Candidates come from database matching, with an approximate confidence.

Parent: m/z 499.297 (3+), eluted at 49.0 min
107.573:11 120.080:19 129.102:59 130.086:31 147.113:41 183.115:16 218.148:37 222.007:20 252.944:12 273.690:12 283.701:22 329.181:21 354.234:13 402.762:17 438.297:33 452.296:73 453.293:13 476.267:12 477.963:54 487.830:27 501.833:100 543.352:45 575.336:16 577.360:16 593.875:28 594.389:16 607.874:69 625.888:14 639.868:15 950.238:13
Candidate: RRPAILPVVM(ox)EAK
P(correct): 0.99
Other contenders: none
Modified residues: oxidation on M10; Elemental formula: C66H118N20O17S; Calculated mass: 1494.8705 Da; Share of listed intensity explained: 56%; Bond coverage: 7 of 12; Stretches of unproven order: R1-I5, M10-E11
Peak identities: 129.102: y1-H2O, 130.086: y1-NH3, 147.113: y1, 218.148: y2, 329.181: y3-H2O, 354.234: b6 2+, 402.762: b7 2+, 452.296: b8 2+, 477.963: p-CH4SO 3+, 501.833: b9 2+, 577.360: b5-NH3, 594.389: b5, 639.868: b11 2+

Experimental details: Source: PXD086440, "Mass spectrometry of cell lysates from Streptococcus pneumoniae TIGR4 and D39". The study's record names Streptococcus pneumoniae TIGR4 and Streptococcus pneumoniae D39. Sample details: strain: TIGR4; genotype: wild type; material: cell lysate; extract: size-exclusion fractions 4-5, >10 kDa, SDS-PAGE band. Digested with trypsin. The instrument was Q Exactive HF.